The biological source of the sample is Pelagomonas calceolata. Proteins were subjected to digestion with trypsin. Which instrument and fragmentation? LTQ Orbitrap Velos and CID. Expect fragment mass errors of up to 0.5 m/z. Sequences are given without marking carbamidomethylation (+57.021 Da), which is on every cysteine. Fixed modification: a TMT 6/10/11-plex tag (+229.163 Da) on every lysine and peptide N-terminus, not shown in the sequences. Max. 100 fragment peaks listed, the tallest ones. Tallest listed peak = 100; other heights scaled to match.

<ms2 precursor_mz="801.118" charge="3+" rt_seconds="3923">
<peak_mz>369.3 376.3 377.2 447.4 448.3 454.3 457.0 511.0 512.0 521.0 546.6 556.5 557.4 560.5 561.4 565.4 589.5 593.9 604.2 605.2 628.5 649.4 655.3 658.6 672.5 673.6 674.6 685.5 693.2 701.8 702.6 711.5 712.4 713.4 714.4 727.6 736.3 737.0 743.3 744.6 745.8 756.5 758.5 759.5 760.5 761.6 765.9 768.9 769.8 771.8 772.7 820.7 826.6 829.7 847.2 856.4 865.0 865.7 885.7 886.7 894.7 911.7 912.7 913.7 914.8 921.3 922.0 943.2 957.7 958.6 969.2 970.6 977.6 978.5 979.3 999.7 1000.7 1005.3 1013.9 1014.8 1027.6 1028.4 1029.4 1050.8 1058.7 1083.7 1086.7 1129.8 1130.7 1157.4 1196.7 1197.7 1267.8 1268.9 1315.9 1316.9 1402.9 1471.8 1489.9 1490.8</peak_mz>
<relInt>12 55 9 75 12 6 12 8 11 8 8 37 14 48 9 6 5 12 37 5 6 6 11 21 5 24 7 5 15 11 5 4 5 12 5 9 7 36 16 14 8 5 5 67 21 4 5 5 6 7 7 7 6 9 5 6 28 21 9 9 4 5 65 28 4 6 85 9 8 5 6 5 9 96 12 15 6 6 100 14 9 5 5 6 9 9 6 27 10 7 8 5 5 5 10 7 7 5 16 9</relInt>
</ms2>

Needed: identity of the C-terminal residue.
Lysine (K).

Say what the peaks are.
376.3 = y1 +K, 447.4 = y2 +A, 560.5 = y3 +L, 673.6 = y4 +L, 744.6 = y5 +A, 912.7 = y7 +PA, 457.0 = y7(2+), 999.7 = y8 +S, 1086.7 = y9 +S, 672.5 = y12(2+) +AGE, 628.5 = b4, 759.5 = b5 +M, 957.7 = b7 +PT, 1058.7 = b8 +T, 1129.8 = b9 +A, 593.9 = b10(2+) +G, 1315.9 = b11 +E, 658.6 = b11(2+), 1402.9 = b12 +S, 701.8 = b12(2+), 1489.9 = b13 +S, 829.7 = b15(2+) +PA, 865.0 = b16(2+) +A, 978.5 = b18(2+) +LL, 1013.9 = b19(2+) +A, 727.6 = y5-NH3, 894.7 = y7-H2O, 649.4 = b11-H2O(2+), 1471.8 = b13-H2O, 377.2 = y1 13C, 448.3 = y2 13C, 561.4 = y3 13C, 674.6 = y4 13C, 760.5 = b5 13C, 913.7 = y7 13C, 958.6 = b7 13C, 1000.7 = y8 13C, 1130.7 = b9 13C, 1316.9 = b11 13C, 1490.8 = b13 13C

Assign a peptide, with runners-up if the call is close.
LVDAMPTTAGESSPAALLAK, 0.99